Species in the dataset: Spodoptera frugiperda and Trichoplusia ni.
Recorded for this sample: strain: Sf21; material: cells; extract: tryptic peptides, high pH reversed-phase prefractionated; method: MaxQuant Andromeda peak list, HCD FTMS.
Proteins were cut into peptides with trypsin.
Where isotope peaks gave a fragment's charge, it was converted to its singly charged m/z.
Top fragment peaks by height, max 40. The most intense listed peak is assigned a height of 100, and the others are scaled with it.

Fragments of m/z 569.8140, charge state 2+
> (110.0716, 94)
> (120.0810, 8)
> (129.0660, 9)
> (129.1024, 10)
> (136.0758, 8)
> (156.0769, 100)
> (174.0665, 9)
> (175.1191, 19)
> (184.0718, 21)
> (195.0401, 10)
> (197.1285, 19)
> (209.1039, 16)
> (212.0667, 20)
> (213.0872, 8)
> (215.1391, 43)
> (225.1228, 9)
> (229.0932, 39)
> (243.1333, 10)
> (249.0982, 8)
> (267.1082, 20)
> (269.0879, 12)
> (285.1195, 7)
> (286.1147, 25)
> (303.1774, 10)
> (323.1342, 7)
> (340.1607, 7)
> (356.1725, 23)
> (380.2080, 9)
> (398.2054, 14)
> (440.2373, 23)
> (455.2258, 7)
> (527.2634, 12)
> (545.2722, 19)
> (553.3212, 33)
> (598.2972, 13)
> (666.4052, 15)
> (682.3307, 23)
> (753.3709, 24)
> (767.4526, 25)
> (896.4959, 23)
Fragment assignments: y1 +R = 175.1191 | y2 +Q = 303.1774 | y3 +H = 440.2373 | y4 +L = 553.3212 | y5 +I = 666.4052 | y6 +T = 767.4526 | y7 +E = 896.4959 | b2 +EL = 243.1333 | b2-H2O = 225.1228 | a2 = 215.1391 | immonium H = 110.0716
Top candidate: ELETILHQR
How sure: secure
PTMs: none
Precursor mass error: -0.7 ppm
Matched intensity: 38%
Measured neutral mass: 1137.613 Da